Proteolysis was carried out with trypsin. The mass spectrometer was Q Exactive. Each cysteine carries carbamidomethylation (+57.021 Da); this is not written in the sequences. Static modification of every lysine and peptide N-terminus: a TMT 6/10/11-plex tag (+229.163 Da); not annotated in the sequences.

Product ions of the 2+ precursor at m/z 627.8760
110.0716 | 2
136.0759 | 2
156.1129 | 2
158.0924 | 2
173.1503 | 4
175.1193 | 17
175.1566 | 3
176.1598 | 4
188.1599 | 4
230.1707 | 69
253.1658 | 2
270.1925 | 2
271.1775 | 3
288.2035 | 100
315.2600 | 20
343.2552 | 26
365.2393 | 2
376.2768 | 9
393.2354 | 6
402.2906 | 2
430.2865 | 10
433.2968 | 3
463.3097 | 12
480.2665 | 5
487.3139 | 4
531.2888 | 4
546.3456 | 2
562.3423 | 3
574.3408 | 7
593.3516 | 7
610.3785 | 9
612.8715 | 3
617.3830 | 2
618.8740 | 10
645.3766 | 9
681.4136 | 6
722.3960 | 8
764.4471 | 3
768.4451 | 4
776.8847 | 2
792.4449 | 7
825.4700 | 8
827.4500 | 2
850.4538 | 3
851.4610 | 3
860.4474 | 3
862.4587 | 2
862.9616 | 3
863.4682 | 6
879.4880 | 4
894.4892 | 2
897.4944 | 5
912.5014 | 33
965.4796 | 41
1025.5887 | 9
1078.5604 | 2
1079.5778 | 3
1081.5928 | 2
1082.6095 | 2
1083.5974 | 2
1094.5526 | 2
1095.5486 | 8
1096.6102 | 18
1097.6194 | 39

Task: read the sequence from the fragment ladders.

Converting the precursor at m/z 627.8760 (2+) to neutral mass gives 1253.737 Da.

Series: y; read from: C-terminus; start: water plus a proton (19.018):
y1 376.2768: +357.2590 = K(+229.16)
y2 463.3097: +87.0329 = S
y3 610.3785: +147.0688 = F
y4 681.4136: +71.0351 = A
y5 768.4451: +87.0315 = S
y6 825.4700: +57.0249 = G
y7 912.5014: +87.0314 = S
What is left from the last y ion to MH+: 342.24 = L/I with the terminal +229.16

b ladder (N-terminus first), start = proton (1.007):
b1 343.2552: +342.2479 = L/I with the terminal +229.16
b2 430.2865: +87.0313 = S
b3 487.3139: +57.0274 = G
b4 574.3408: +87.0269 = S
b5 645.3766: +71.0358 = A
b6 792.4449: +147.0683 = F
b7 879.4880: +87.0431 = S
MH+ - H2O - last b ion: 357.25 = K(+229.16)

Peptide match ISGSAFSK; calc. mass 1253.739 Da. The ladders do not distinguish L from I.

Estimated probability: 0.99
Matched peaks: 230.17 is tag ion | 315.26 is a1 | 343.26 is b1 | 376.28 is y1 | 402.29 is a2 | 430.29 is b2 | 463.31 is y2 | 487.31 is b3 | 546.35 is a4 | 574.34 is b4 | 593.35 is y3-17 | 610.38 is y3 | 617.38 is a5 | 618.87 is precursor-18(2+) | 645.38 is b5 | 681.41 is y4 | 764.45 is a6 | 768.45 is y5 | 792.44 is b6 | 825.47 is y6 | 879.49 is b7 | 894.49 is y7-18 | 912.50 is y7
Likely also present: YSLEQDIR [z=2] - 175.12 is y1 | 288.20 is y2 | 480.27 is b2 | 531.29 is y4 | 722.40 is b4 | 850.45 is b5 | 860.45 is y7 | 965.48 is b6 | 1078.56 is b7